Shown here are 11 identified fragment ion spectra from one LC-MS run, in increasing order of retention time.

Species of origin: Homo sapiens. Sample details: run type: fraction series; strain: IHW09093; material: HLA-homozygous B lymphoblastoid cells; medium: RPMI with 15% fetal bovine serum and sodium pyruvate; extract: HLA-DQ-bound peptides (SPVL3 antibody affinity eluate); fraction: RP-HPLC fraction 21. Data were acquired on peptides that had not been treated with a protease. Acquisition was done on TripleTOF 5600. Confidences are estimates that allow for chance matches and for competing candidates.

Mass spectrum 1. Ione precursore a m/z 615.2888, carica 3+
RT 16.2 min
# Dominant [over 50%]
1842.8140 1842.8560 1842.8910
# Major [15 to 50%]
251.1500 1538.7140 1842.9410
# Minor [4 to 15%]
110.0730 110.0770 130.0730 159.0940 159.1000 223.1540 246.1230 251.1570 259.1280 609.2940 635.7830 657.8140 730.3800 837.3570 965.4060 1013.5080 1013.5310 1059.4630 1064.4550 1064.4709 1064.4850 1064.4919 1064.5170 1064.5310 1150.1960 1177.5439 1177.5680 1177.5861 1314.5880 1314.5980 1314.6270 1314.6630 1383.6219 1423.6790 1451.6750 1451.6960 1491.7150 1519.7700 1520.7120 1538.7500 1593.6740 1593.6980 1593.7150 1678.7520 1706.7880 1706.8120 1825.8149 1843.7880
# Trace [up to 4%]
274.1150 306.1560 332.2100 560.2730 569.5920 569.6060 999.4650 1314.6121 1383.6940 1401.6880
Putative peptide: HLVQYRTDWDHSWT [high]
Intensity explained: 22%; Bond coverage: 6 of 13; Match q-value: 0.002; Residues the ladder does not order: V3-D8, W9-D10, W13-T14
Ion assignments: 110.0730 [imm H] | 159.0940 [imm W] | 223.1540 [a2] | 251.1500 [b2] | 332.2100 [b3-H2O] | 569.6060 [y13^3] | 609.2940 [p-H2O^3] | 657.8140 [b10^2] | 1013.5080 [b8] | 1314.6270 [b10] | 1423.6790 [a11] | 1451.6750 [b11] | 1520.7120 [b12-H2O] | 1538.7140 [b12] | 1593.7150 [y12] | 1706.7880 [y13]

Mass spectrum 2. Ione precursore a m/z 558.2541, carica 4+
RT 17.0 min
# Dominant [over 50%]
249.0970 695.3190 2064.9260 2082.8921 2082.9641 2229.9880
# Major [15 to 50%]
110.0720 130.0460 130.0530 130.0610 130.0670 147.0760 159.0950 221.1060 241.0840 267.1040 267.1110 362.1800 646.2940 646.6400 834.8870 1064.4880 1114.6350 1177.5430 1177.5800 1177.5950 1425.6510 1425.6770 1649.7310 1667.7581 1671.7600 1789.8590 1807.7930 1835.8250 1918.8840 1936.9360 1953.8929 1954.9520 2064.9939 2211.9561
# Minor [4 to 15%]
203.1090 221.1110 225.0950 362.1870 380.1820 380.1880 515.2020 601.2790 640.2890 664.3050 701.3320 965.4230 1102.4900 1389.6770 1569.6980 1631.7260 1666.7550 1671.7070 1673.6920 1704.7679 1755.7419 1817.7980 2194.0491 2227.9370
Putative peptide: EHLVQYRTDWDHSWTEQ [high]
Intensity explained: 35%; Bond coverage: 5 of 16; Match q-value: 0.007; Residues the ladder does not order: E1-H2, V4-S13, W14-T15
Ion assignments: 110.0720 [imm H] | 130.0530 [y1-NH3] | 147.0760 [y1] | 249.0970 [b2-H2O] | 267.1110 [b2] | 362.1800 [b3-H2O] | 380.1880 [b3] | 695.3190 [b16^3] | 1425.6510 [b11-H2O] | 1649.7310 [b13-H2O] | 1667.7581 [b13] | 1835.8250 [b14-H2O] | 1936.9360 [b15-H2O] | 1954.9520 [b15] | 2082.9641 [y16-H2O] | 2229.9880 [p]

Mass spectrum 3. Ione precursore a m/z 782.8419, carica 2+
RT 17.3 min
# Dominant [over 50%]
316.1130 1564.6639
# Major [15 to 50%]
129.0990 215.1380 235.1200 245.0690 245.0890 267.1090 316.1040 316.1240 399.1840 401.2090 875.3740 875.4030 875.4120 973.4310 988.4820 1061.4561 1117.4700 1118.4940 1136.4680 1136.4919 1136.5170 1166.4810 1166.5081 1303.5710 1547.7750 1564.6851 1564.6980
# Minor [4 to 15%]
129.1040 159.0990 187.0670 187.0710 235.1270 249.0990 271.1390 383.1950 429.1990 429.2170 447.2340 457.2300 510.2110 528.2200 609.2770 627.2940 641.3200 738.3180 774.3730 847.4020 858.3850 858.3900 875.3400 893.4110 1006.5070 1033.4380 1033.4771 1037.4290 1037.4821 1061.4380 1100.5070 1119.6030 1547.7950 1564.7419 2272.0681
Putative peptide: ADEIYDCKVEHWG [very high]
Intensity explained: 31%; Bond coverage: 9 of 12; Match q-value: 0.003; Residues the ladder does not order: A1-D2, C7-K8, W12-G13
Ion assignments: 187.0710 [b2] | 316.1130 [b3] | 399.1840 [y3] | 401.2090 [a4] | 429.1990 [b4] | 510.2110 [y4-H2O] | 528.2200 [y4] | 609.2770 [y5-H2O] | 627.2940 [y5] | 738.3180 [y12-H2O^2] | 858.3900 [y7] | 973.4310 [y8] | 1037.4821 [b9] | 1118.4940 [y9-H2O] | 1136.4919 [y9] | 1166.5081 [b10] | 1303.5710 [b11] | 1564.6851 [p]

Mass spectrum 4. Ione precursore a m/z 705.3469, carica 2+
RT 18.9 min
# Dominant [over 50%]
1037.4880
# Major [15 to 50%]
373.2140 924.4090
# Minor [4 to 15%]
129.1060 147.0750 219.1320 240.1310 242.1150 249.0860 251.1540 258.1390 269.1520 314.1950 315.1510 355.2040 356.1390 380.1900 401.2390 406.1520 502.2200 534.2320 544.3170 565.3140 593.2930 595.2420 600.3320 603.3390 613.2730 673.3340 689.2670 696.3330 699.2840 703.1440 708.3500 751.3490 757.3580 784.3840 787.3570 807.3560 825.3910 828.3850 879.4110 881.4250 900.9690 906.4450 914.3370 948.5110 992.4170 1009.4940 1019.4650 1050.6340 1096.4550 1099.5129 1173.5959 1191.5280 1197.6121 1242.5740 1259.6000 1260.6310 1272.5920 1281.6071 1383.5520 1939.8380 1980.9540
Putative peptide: IHENVDTDLPGSL [very high]
Intensity explained: 54%; Bond coverage: 7 of 12; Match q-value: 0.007; Residues the ladder does not order: I1-H2, N4-V5, T7-D8, P10-G11, S12-L13
Ion assignments: 219.1320 [y2] | 242.1150 [int(PGS)] | 251.1540 [b2] | 258.1390 [y3-H2O] | 355.2040 [y4-H2O] | 373.2140 [y4] | 380.1900 [b3] | 565.3140 [a5] | 593.2930 [b5] | 696.3330 [p-H2O^2] | 708.3500 [b6] | 924.4090 [b8] | 1009.4940 [a9] | 1019.4650 [b9-H2O] | 1037.4880 [b9] | 1173.5959 [b11-H2O] | 1191.5280 [b11] | 1260.6310 [b12-H2O]

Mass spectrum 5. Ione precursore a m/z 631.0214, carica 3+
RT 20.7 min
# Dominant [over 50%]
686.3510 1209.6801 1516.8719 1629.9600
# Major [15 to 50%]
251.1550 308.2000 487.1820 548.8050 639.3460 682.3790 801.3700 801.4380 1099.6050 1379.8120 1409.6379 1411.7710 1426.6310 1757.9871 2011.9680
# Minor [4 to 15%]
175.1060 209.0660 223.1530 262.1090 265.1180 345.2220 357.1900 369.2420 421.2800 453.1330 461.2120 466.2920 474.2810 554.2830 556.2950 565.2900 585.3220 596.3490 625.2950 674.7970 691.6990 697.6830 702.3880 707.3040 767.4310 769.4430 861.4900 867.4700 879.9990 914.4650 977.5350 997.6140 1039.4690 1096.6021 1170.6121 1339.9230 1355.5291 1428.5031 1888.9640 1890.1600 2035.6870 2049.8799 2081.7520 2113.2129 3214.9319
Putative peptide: HLVSTTKTEVIPPLIEN [very high]
Intensity explained: 45%; Bond coverage: 10 of 16; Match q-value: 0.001; Residues the ladder does not order: H1-L2, V3-T6, T8-V10
Ion assignments: 223.1530 [a2] | 251.1550 [b2] | 262.1090 [y2] | 308.2000 [int(IPP)] | 421.2800 [int(IPPL)] | 548.8050 [b10^2] | 585.3220 [y5] | 596.3490 [b11-H2O^2] | 639.3460 [b6] | 682.3790 [y6] | 702.3880 [b13^2] | 767.4310 [b7] | 879.9990 [b16^2] | 1096.6021 [b10] | 1209.6801 [b11] | 1516.8719 [b14] | 1629.9600 [b15]

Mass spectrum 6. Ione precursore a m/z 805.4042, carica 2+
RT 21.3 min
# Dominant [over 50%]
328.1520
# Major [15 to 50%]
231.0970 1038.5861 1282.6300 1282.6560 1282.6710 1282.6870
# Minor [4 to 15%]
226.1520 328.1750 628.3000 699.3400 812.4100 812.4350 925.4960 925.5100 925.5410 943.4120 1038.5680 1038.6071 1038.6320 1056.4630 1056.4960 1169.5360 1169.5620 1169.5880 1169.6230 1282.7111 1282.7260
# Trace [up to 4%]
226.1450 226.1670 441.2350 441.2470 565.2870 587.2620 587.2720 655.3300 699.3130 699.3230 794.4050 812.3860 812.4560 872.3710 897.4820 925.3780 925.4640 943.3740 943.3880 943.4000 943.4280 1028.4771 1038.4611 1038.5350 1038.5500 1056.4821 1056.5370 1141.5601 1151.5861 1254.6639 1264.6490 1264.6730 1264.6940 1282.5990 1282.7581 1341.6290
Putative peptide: DEPKSGEEALIIPPD [high]
Intensity explained: 44%; Bond coverage: 6 of 14; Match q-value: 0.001; Residues the ladder does not order: D1-E8, P14-D15
Ion assignments: 226.1520 [int(PK)] | 231.0970 [y2] | 328.1520 [y3] | 441.2350 [y4] | 628.3000 [int(PKSGEE)] | 872.3710 [b8] | 925.3780 [b9-H2O] | 943.4000 [b9] | 1028.4771 [a10] | 1038.4611 [b10-H2O] | 1056.4821 [b10] | 1141.5601 [a11] | 1169.5620 [b11] | 1254.6639 [a12] | 1264.6490 [b12-H2O] | 1282.6560 [b12]

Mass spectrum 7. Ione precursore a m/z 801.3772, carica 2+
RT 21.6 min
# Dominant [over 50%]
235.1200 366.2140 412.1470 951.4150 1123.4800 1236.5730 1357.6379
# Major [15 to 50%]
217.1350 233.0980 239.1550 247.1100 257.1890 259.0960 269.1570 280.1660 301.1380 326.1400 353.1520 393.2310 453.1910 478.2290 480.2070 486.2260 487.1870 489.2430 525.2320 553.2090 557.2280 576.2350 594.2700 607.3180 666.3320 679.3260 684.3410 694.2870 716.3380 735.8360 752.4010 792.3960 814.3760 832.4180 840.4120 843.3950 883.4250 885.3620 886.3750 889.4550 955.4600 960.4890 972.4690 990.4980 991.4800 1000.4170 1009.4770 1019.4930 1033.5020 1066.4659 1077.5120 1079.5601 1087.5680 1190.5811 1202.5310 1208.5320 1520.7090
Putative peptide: [Gln->pyro-Glu]-QGDQLSTHTDGIPHL [high]
Intensity explained: 38%; Bond coverage: 11 of 14; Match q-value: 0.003; Residues the ladder does not order: Q1-Q4
Ion assignments: 269.1570 [y2] | 366.2140 [y3] | 412.1470 [b4] | 525.2320 [b5] | 594.2700 [b6-H2O] | 735.8360 [b14^2] | 752.4010 [y7] | 792.3960 [p-H2O^2] | 889.4550 [y8] | 951.4150 [b9] | 972.4690 [y9-H2O] | 990.4980 [y9] | 1066.4659 [b10] | 1077.5120 [y10] | 1123.4800 [b11] | 1190.5811 [y11] | 1236.5730 [b12]

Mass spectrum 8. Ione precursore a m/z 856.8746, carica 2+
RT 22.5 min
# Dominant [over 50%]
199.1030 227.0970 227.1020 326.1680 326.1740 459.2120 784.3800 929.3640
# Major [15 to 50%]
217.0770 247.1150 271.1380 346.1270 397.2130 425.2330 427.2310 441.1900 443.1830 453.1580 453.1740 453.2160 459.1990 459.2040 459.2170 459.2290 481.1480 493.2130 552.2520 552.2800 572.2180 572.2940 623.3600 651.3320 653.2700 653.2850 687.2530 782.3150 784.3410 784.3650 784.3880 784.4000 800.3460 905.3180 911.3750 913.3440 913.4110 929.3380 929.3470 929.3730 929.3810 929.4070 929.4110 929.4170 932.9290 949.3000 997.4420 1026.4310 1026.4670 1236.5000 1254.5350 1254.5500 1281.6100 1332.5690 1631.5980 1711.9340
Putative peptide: IDPESEEEPDLPEVD [high]
Intensity explained: 26%; Bond coverage: 6 of 14; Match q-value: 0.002; Residues the ladder does not order: I1-P3, E4-E7, P12-D15
Ion assignments: 326.1740 [b3] | 346.1270 [int(ESE)] | 441.1900 [y4-H2O] | 443.1830 [int(PESE)] | 459.2120 [y4] | 572.2180 [int(PESEE)] | 572.2940 [y5] | 651.3320 [int(PDLPEV)] | 653.2850 [b6-H2O] | 782.3150 [b7-H2O] | 784.3650 [y7] | 800.3460 [b7] | 911.3750 [b8-H2O] | 913.4110 [y8] | 929.3730 [b8] | 1026.4310 [b9] | 1236.5000 [b11-H2O] | 1254.5350 [b11]

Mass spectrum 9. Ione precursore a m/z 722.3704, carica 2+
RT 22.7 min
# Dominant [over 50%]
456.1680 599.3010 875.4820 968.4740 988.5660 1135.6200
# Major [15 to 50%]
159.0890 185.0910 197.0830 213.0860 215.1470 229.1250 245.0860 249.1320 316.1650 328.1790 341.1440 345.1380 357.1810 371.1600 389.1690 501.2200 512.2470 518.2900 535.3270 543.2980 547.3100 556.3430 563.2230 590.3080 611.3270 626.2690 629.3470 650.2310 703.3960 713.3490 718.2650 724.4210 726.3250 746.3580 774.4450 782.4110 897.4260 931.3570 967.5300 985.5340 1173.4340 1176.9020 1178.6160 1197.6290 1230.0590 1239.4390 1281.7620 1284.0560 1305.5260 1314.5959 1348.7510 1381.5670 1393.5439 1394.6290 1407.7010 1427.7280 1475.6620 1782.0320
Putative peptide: DPDQITNIAKTID [very high]
Intensity explained: 41%; Bond coverage: 7 of 12; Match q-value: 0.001; Residues the ladder does not order: D1-P2, D3-Q4, N7-I8, K10-T11, I12-D13
Ion assignments: 185.0910 [a2] | 213.0860 [b2] | 229.1250 [y2-H2O] | 341.1440 [int(PDQ)] | 357.1810 [int(DQI)] | 456.1680 [b4] | 547.3100 [y5] | 590.3080 [b11-H2O^2] | 599.3010 [b11^2] | 713.3490 [p-H2O^2] | 774.4450 [y7] | 875.4820 [y8] | 897.4260 [b8] | 968.4740 [b9] | 988.5660 [y9] | 1197.6290 [b11]

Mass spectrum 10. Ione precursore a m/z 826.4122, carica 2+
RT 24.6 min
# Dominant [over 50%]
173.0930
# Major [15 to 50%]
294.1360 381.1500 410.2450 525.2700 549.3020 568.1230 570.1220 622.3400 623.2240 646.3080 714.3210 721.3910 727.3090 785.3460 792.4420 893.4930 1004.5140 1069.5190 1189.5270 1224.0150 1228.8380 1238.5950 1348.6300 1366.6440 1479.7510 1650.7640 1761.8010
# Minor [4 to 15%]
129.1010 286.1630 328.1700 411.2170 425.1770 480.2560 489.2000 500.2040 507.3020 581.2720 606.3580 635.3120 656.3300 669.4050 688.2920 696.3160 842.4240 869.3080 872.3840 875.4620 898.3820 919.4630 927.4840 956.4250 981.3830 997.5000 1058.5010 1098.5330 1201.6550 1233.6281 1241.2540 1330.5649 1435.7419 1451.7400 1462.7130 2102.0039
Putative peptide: DPVVNPVATEDTAGLPG [very high]
Intensity explained: 43%; Bond coverage: 9 of 16; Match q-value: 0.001; Residues the ladder does not order: D1-V4, E10-T12, A13-G14, P16-G17
Ion assignments: 173.0930 [y2] | 294.1360 [b3-H2O] | 410.2450 [int(PVVN)] | 411.2170 [b4] | 507.3020 [int(PVVNP)] | 525.2700 [b5] | 606.3580 [int(PVVNPV)] | 622.3400 [b6] | 721.3910 [b7] | 792.4420 [b8] | 842.4240 [y9-H2O] | 875.4620 [b9-H2O] | 893.4930 [b9] | 1004.5140 [b10-H2O] | 1238.5950 [b12] | 1348.6300 [b14-H2O] | 1366.6440 [b14] | 1451.7400 [a15] | 1462.7130 [b15-NH3] | 1479.7510 [b15]

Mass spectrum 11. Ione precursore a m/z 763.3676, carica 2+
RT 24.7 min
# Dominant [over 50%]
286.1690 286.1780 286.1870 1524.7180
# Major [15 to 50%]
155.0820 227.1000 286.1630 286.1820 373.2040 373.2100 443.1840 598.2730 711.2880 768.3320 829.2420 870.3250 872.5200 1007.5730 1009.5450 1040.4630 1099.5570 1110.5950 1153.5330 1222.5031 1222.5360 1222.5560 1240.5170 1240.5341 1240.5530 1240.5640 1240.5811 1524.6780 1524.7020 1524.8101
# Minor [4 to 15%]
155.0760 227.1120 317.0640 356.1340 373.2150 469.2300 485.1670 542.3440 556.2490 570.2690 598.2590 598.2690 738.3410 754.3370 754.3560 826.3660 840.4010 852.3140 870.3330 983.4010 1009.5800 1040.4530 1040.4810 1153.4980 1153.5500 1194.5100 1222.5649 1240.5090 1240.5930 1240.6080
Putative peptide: LPEEEPETDLSPGL [high]
Intensity explained: 16%; Bond coverage: 5 of 13; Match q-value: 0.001; Residues the ladder does not order: L1-E4, P6-D9, P12-L14
Ion assignments: 286.1780 [y3] | 373.2100 [y4] | 469.2300 [b4] | 598.2730 [b5] | 754.3560 [p-H2O^2] | 1040.4530 [b9] | 1153.5330 [b10] | 1222.5560 [b11-H2O] | 1240.5530 [b11]